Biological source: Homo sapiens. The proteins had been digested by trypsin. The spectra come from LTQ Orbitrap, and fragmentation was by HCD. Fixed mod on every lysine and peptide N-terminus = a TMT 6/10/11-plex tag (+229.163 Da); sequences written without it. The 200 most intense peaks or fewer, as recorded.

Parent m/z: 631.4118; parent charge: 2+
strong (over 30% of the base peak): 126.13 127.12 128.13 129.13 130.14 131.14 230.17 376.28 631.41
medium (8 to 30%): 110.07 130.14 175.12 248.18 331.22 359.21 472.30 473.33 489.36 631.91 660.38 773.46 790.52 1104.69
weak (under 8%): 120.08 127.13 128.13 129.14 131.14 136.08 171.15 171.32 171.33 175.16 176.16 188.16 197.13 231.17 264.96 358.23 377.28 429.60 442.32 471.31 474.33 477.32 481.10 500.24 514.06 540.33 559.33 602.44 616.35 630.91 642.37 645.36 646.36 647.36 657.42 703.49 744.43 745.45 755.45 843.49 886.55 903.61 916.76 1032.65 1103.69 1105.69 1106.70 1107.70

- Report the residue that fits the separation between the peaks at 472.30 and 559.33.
  The gap comes to 87.03. The residue that fits is serine (S), residue mass 87.03.

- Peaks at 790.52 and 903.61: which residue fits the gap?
  The difference is 113.09, which corresponds to leucine or isoleucine (L/I), residue mass 113.08.

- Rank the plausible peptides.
  ELSTLLK
Certainty: 99%
Runners-up: -

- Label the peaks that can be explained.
  reporter 126.13, reporter 127.12, reporter 127.13, reporter 128.13, reporter 128.13, reporter 129.13, reporter 129.14, reporter 130.14, reporter 130.14, reporter 131.14, reporter 131.14, whole tag 230.17, whole tag M+1 231.17, a1 331.22, b1 359.21, y1 376.28, y1 M+1 377.28, b2 472.30, y2 489.36, b3 559.33, y3 602.44, parent²⁺ 631.41, parent²⁺ M+1 631.91, b4-H2O 642.37, b4 660.38, y4 703.49, b5-H2O 755.45, b5 773.46, y5 790.52, b6 886.55, y6 903.61

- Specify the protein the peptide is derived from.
  Arf-GAP with SH3 domain, ANK repeat and PH domain-containing protein 1 (ASAP1, Q9ULH1), residues 127 to 133.

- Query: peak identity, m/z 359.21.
  The peak at m/z 359.21 is b1: the first residue (E), charge 1+.

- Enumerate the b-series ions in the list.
  b1, b2, b3, b4, b5 and b6.